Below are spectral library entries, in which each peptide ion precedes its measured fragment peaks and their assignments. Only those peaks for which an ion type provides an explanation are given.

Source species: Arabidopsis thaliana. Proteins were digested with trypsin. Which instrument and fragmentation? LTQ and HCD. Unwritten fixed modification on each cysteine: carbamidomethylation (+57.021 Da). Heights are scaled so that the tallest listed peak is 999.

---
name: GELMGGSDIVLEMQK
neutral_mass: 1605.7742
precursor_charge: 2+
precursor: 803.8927
mz: [104.053, 129.102, 130.086, 147.113, 159.076, 187.071, 258.145, 272.160, 300.155, 406.212, 535.254, 648.338, 747.413, 1119.571, 1176.591, 1307.633]
abundance: [116, 233, 148, 403, 158, 646, 133, 166, 999, 238, 243, 269, 216, 147, 550, 185]
ann: ["imm. M", "y1-H2O", "y1-NH3", "y1", "a2", "b2", "y2-NH3", "a3", "b3", "y3", "y4", "y5", "y6", "y10", "y11", "y12"]
ID confidence: confident

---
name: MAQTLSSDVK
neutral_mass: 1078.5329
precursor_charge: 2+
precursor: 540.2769
mz: [101.071, 104.053, 129.102, 130.086, 147.113, 175.090, 203.085, 246.181, 331.142, 430.229, 448.239, 535.271, 648.355, 749.403, 860.438, 877.461, 948.499]
abundance: [699, 841, 613, 269, 652, 999, 480, 720, 251, 382, 202, 639, 372, 701, 270, 283, 296]
ann: ["imm. Q", "imm. M", "y1-H2O", "y1-NH3", "y1", "a2", "b2", "y2", "b3", "y4-H2O", "y4", "y5", "y6", "y7", "y8-NH3", "y8", "y9"]
ID confidence: confident

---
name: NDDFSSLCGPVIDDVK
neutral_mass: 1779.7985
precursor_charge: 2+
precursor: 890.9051
mz: [120.081, 129.102, 130.086, 147.112, 202.082, 213.050, 230.077, 246.181, 328.077, 345.103, 361.209, 464.174, 476.231, 492.169, 589.317, 785.432, 881.897, 985.468, 1002.493, 1115.570, 1202.604, 1289.636]
abundance: [294, 151, 209, 311, 132, 105, 999, 230, 105, 872, 137, 119, 376, 128, 275, 180, 496, 102, 551, 251, 285, 425]
ann: ["imm. F", "y1-H2O", "y1-NH3", "y1", "a2", "b2-NH3", "b2", "y2", "b3-NH3", "b3", "y3", "a4", "y4", "b4", "y5", "y7", "precursor-H2O²⁺", "y9-NH3", "y9", "y10", "y11", "y12"]
ID confidence: confident